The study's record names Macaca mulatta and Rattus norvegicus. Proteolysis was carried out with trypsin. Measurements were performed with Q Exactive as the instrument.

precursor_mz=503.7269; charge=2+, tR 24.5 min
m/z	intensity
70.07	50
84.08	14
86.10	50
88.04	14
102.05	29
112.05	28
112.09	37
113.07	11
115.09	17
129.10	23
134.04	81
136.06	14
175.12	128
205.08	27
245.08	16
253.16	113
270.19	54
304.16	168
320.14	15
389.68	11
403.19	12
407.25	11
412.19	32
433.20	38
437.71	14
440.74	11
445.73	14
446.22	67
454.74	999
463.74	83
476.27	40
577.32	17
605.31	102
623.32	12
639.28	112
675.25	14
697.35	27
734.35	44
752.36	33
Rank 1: IRHS(ph)EER, 99%
Formula: C37H64N15O16P
Monoisotopic mass: 1005.4393 Da
Mass error: -0.1 ppm
Matched intensity: 75%
Backbone bonds with an ion: 5 of 6
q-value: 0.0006
From protein: Secretogranin-1 (Chgb, O35314)
Neutral mass: 1005.439 Da
Residues the ladder does not order: I1-R2
Ion assignments:
70.07	50	unassigned
84.08	14	unassigned
86.10	50	imm L/I
88.04	14	unassigned
102.05	29	imm E
112.05	28	unassigned
112.09	37	imm R-NH3
113.07	11	unassigned
115.09	17	unassigned
129.10	23	unassigned
134.04	81	unassigned
136.06	14	unassigned
175.12	128	y1
205.08	27	unassigned
245.08	16	unassigned
253.16	113	b2-NH3
270.19	54	b2
304.16	168	y2
320.14	15	y5-H3PO4^2+
389.68	11	unassigned
403.19	12	unassigned
407.25	11	b3
412.19	32	unassigned
433.20	38	y3
437.71	14	unassigned
440.74	11	unassigned
445.73	14	unassigned
446.22	67	unassigned
454.74	999	precursor-H3PO4^2+
463.74	83	unassigned
476.27	40	b4-H3PO4
577.32	17	unassigned
605.31	102	b5-H3PO4
623.32	12	unassigned
639.28	112	y5-H3PO4
675.25	14	unassigned
697.35	27	unassigned
734.35	44	b6-H3PO4
752.36	33	unassigned